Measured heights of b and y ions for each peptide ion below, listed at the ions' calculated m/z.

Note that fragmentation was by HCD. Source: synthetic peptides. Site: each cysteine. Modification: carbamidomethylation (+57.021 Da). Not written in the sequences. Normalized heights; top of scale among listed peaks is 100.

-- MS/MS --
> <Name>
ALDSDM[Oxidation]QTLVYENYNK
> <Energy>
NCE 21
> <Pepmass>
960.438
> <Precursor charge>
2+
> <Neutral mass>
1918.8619
peak_mz | Rel. Int. % | Annotation
---: | ---: | ---:
147.113 | 3 | y1
185.128 | 3 | b2
261.156 | 13 | y2
300.155 | 6 | b3
387.187 | 3 | b4
424.219 | 7 | y3
502.214 | 9 | b5
538.262 | 25 | y4
649.250 | 6 | b6
667.305 | 31 | y5
777.308 | 11 | b7
810.864 | 12 | y13++
830.368 | 100 | y6
868.378 | 23 | y14++
878.356 | 13 | b8
929.436 | 43 | y7
991.440 | 26 | b9
1042.520 | 25 | y8
1090.509 | 56 | b10
1143.568 | 20 | y9
1253.572 | 11 | b11
1271.627 | 9 | y10
1382.614 | 6 | b12
1418.662 | 7 | y11
1533.689 | 2 | y12

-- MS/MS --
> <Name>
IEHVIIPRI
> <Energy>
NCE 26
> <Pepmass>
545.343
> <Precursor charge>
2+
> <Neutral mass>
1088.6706
peak_mz | Rel. Int. % | Annotation
---: | ---: | ---:
132.102 | 1 | y1
243.134 | 4 | b2
380.193 | 34 | b3
385.256 | 12 | y3
424.279 | 100 | y7++
479.261 | 25 | b4
479.795 | 6 | b8++
488.801 | 25 | y8++
498.340 | 16 | y4
592.345 | 11 | b5
611.424 | 53 | y5
705.429 | 6 | b6
710.492 | 33 | y6
847.551 | 9 | y7
976.594 | 2 | y8

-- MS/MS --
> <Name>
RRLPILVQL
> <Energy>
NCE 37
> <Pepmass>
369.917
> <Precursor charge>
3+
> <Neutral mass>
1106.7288
peak_mz | Rel. Int. % | Annotation
---: | ---: | ---:
132.102 | 40 | y1
157.108 | 6 | b2++
213.650 | 4 | b3++
262.177 | 25 | b4++
313.210 | 3 | b2
318.719 | 87 | b5++
375.261 | 100 | b6++
424.795 | 10 | b7++
426.294 | 1 | b3
488.824 | 2 | b8++
523.346 | 5 | b4
636.430 | 34 | b5
749.514 | 24 | b6
848.583 | 2 | b7

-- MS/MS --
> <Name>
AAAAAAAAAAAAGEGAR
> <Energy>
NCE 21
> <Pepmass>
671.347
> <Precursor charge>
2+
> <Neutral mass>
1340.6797
peak_mz | Rel. Int. % | Annotation
---: | ---: | ---:
175.119 | 8 | y1
214.119 | 11 | b3
285.156 | 22 | b4
303.178 | 12 | y3
356.193 | 47 | b5
427.230 | 57 | b6
432.220 | 11 | y4
489.242 | 68 | y5
498.267 | 87 | b7
560.279 | 53 | y6
569.304 | 100 | b8
600.310 | 10 | y15++
631.316 | 65 | y7
640.341 | 68 | b9
702.353 | 88 | y8
711.378 | 56 | b10
773.390 | 80 | y9
782.416 | 33 | b11
844.427 | 78 | y10
853.453 | 28 | b12
915.464 | 61 | y11
986.501 | 44 | y12
1057.538 | 22 | y13

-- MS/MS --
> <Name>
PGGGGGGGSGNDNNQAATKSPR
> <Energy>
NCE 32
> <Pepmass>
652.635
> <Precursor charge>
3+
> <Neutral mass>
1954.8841
peak_mz | Rel. Int. % | Annotation
---: | ---: | ---:
155.081 | 36 | b2
175.119 | 7 | y1
212.103 | 27 | b3
244.153 | 2 | y4++
269.124 | 21 | b4
272.172 | 37 | y2
294.677 | 7 | y5++
326.146 | 17 | b5
330.195 | 12 | y6++
359.204 | 75 | y3
365.714 | 20 | y7++
383.167 | 17 | b6
429.743 | 12 | y8++
440.189 | 7 | b7
486.765 | 19 | y9++
487.299 | 24 | y4
497.210 | 12 | b8
543.786 | 35 | y10++
584.242 | 18 | b9
588.346 | 59 | y5
601.300 | 15 | y11++
658.321 | 8 | y12++
659.383 | 93 | y6
686.832 | 13 | y13++
730.421 | 100 | y7
755.307 | 20 | b11
758.859 | 20 | y15++
787.369 | 21 | y16++
815.880 | 19 | y17++
842.867 | 4 | b20++
844.391 | 17 | y18++
858.479 | 28 | y8
870.334 | 33 | b12
872.901 | 20 | y19++
901.412 | 45 | y20++
929.923 | 86 | y21++
972.522 | 14 | y9
984.377 | 23 | b13
1086.565 | 13 | y10
1098.420 | 13 | b14
1201.592 | 7 | y11
1226.478 | 4 | b15

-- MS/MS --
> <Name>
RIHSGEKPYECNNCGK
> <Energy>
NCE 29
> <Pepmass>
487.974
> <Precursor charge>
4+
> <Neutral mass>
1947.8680
peak_mz | Rel. Int. % | Annotation
---: | ---: | ---:
147.113 | 18 | y1
204.129 | 100 | b3++
247.645 | 26 | b4++
270.192 | 33 | b2
276.156 | 10 | b5++
302.503 | 5 | b8+++
340.677 | 14 | b6++
356.858 | 12 | b9+++
364.165 | 39 | y3
376.644 | 15 | y6++
399.872 | 24 | b10+++
404.725 | 21 | b7++
407.251 | 77 | b3
453.215 | 27 | b11+++
478.208 | 51 | y4
491.230 | 14 | b12+++
529.244 | 18 | b13+++
534.783 | 17 | b9++
560.568 | 10 | y14+++
571.224 | 16 | y9++
582.588 | 5 | b14+++
592.251 | 60 | y5
599.304 | 41 | b10++
635.271 | 16 | y10++
679.320 | 19 | b11++
680.347 | 23 | b6
728.303 | 46 | y12++
736.341 | 15 | b12++
752.281 | 70 | y6
771.819 | 83 | y13++
793.362 | 20 | b13++
808.442 | 7 | b7
881.324 | 19 | y7
1044.387 | 6 | y8
1141.440 | 36 | y9